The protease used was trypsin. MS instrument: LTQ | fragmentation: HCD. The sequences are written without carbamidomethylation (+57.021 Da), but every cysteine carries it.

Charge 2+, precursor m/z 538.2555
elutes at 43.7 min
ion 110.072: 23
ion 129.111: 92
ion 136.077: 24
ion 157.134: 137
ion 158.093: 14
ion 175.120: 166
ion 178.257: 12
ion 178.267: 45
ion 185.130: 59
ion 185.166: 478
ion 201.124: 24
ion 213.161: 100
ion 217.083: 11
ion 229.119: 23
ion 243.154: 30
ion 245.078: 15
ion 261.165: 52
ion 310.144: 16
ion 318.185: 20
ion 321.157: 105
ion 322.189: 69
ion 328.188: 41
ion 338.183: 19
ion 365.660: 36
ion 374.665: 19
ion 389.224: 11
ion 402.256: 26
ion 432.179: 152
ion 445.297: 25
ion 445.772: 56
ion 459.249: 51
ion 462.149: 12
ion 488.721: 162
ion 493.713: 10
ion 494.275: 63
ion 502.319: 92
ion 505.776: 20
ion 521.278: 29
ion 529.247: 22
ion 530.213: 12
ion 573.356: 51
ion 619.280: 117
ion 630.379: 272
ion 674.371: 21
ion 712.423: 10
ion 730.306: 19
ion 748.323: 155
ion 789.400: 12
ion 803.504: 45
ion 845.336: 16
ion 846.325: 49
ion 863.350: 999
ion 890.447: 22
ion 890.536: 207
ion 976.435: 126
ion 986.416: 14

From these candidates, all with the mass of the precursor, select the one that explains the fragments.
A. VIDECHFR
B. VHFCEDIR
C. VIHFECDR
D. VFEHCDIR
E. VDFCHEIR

A - VIDECHFR. Matched b and y ion counts: 13 for A, 3 for B, 6 for C, 3 for D and 3 for E.

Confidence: very high, 99%
Assignments:
y1	175.120
y2	322.189
y3	459.249
y4	619.280
y4^2	310.144
y5	748.323
y5^2	374.665
y6	863.350
y6^2	432.179
y7	976.435
y7^2	488.721
b2	213.161
b3	328.188
y1-NH3	158.093
y5-H2O	730.306
y5-H2O^2	365.660
y6-H2O	845.336
y6-NH3	846.325
a2	185.166
precursor-H2O^2	529.247
internal ID-CO	201.124
internal DE-CO	217.083
internal ID	229.119
internal DE	245.078
immonium H	110.072